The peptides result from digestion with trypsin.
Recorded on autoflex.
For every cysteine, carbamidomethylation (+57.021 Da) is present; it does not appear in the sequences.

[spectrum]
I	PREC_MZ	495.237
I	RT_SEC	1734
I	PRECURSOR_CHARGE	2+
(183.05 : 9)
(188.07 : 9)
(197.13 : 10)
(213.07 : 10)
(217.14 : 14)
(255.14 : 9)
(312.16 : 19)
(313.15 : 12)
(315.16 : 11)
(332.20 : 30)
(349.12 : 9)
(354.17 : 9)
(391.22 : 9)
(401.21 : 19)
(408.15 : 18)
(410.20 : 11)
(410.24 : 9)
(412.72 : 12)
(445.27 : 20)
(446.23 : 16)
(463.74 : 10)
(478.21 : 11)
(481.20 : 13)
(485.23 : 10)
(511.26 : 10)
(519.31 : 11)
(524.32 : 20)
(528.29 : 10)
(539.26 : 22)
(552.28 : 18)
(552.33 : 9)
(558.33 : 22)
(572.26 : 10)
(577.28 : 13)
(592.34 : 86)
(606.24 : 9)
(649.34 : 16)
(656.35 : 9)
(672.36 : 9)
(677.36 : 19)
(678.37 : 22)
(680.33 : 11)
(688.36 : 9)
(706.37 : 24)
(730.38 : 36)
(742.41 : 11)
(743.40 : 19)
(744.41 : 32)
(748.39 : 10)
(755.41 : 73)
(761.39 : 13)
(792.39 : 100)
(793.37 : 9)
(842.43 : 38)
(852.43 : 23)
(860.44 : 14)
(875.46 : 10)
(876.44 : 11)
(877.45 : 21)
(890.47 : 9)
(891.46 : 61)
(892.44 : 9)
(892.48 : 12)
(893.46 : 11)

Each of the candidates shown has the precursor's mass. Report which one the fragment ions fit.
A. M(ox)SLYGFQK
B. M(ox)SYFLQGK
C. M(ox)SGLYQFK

M(ox)SYFLQGK, listed as B.

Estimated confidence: near certain
Marked peaks: {"315.16": "y3-NH3", "332.20": "y3", "412.72": "y7-H2O 2+", "445.27": "y4", "552.28": "int(YFLQ)", "592.34": "y5", "755.41": "y6", "842.43": "y7"}